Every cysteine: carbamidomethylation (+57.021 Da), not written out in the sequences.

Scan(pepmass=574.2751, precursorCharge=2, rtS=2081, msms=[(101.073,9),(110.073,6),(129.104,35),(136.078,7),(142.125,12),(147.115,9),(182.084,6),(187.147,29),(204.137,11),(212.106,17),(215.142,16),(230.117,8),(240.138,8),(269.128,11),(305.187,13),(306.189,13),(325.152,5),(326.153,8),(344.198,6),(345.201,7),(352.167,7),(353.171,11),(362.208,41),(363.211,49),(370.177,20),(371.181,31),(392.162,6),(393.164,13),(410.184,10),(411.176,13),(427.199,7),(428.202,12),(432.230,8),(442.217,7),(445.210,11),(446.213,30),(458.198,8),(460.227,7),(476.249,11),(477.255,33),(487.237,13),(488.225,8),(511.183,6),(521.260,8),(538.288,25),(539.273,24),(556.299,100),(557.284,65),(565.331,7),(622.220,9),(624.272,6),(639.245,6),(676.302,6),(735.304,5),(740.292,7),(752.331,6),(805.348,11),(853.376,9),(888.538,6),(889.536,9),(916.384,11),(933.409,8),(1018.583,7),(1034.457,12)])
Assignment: ITQEDEHIY
Est. probability: 90%
Mods: none | Chemical formula: C50H74N12O19 | Theoretical neutral mass: 1146.5193 Da | Matched intensity: 15% | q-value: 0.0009 | Protein: Cytochrome bb' ubiquinol oxidase (Subunit II) (cydB, A0A1D2L6P2) | Location: 329-337 | Observed mass: 1146.536 Da
Explained peaks:
- 182.084: y1 +Y
- 432.230: y3 +HI
- 676.302: y5 +DE
- 805.348: y6 +E
- 933.409: y7 +Q
- 1034.457: y8 +T
- 215.142: b2 +IT
- 853.376: b7
- 916.384: y7-NH3
- 458.198: y7-H2O^2+
- 187.147: a2
- 101.073: imm(Q)
- 110.073: imm(H)
- 136.078: imm(Y)

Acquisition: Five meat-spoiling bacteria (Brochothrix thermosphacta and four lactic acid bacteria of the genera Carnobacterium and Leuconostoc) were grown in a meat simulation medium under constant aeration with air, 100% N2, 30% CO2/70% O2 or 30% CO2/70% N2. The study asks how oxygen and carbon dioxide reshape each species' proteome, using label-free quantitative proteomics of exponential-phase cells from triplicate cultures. The sample: material: bacterial cells; medium: meat simulation medium; time: exponential growth phase. Protein digestion was performed with trypsin. Precursors were fragmented using HCD; instrument: Q Exactive HF-X.